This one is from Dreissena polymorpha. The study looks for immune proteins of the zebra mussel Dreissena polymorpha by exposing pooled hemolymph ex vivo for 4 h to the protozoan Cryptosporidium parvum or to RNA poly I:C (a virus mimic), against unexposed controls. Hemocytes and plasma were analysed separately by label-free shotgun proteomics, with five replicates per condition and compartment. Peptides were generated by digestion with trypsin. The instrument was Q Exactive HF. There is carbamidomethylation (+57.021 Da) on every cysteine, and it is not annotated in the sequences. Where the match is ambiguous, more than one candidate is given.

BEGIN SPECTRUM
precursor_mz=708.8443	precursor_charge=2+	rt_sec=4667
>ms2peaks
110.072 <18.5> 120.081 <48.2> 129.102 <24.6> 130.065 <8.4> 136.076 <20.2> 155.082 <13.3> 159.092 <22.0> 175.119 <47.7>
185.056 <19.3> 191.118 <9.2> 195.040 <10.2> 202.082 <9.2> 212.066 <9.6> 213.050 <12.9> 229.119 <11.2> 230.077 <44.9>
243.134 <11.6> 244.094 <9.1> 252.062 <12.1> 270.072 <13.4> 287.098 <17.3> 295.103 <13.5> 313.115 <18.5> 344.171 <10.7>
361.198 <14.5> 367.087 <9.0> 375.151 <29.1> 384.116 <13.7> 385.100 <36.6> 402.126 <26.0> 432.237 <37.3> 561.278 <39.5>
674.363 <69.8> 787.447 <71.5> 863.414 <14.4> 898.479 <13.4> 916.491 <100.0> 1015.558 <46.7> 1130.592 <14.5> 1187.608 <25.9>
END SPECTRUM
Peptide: DNGDVEIIEAWR
Confidence in the match: near certain
Other candidates: none
Modified residues: none; Theoretical neutral mass: 1415.6681 Da; Mass error: +4.2 ppm; Bond coverage: 10 of 11; Species: Dreissena polymorpha; Residues the ladder does not order: D1-N2
Annotated peaks:
  159.09 imm(W)
  175.12 y1+
  202.08 a2+
  212.07 b2-H2O+
  213.05 b2-NH3+
  229.12 VE internal
  230.08 b2+
  243.13 EI internal
  270.07 b3-NH3+
  287.10 b3+
  344.17 y2-NH3+
  361.20 y2+
  384.12 b4-H2O+
  385.10 b4-NH3+
  402.13 b4+
  432.24 y3+
  561.28 y4+
  674.36 y5+
  787.45 y6+
  898.48 y7-H2O+
  916.49 y7+
  1015.56 y8+
  1130.59 y9+
  1187.61 y10+